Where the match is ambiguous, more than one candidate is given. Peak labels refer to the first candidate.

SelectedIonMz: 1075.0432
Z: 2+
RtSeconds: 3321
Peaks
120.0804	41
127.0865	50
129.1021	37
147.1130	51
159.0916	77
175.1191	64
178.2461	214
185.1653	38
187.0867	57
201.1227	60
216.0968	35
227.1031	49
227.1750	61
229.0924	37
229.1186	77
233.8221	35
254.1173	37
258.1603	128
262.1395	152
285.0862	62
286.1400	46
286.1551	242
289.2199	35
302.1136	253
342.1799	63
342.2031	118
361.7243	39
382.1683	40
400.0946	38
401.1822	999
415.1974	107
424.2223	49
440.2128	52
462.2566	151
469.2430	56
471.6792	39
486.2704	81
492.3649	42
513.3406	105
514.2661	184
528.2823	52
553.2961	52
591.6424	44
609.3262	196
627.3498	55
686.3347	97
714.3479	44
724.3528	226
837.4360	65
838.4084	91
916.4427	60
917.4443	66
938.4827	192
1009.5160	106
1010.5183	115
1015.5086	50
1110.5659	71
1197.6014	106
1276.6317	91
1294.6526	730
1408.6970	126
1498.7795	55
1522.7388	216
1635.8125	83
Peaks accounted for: 147.11 y_1 +K, 262.14 y_2 +D, 462.26 y_4 +TV, 609.33 y_5 +F, 724.35 y_6 +D, 837.44 y_7 +L, 938.48 y_8 +T, 1009.52 y_9 +A, 1110.57 y_10 +T, 1197.60 y_11 +S, 1294.65 y_12 +P, 1408.70 y_13 +N, 1522.74 y_14 +N, 1635.81 y_15 +L, 286.16 b_2 +VW, 401.18 b_3 +D, 514.27 b_4 +I, 627.35 b_5 +L, 129.10 y_1-H2O, 1276.63 y_12-H2O, 838.41 b_7-NH3, 258.16 a_2, 486.27 a_4, 201.12 TV internal, 227.18 IL internal, 229.09 NN internal, 229.12 DI internal, 286.14 PST internal, 302.11 WD internal, 342.18 LNN internal, 342.20 DIL internal, 415.20 WDI internal, 528.28 WDIL internal, 120.08 imm(F), 159.09 imm(W), 1010.52 y_9 M+1
Suggested sequence: VWDILNNPSTATLDFTVDK [almost certain, 99%]
Modified residues: none | Precursor error: -1.0 ppm | Bond coverage: 16 of 18 | Residues the ladder does not order: V1-W2, T16-V17

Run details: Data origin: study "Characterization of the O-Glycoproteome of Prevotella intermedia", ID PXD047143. The sample was taken from Prevotella intermedia ATCC 25611 = DSM 20706. Proteins were cut into peptides with trypsin. Mass spectrometer used: Orbitrap Fusion Lumos.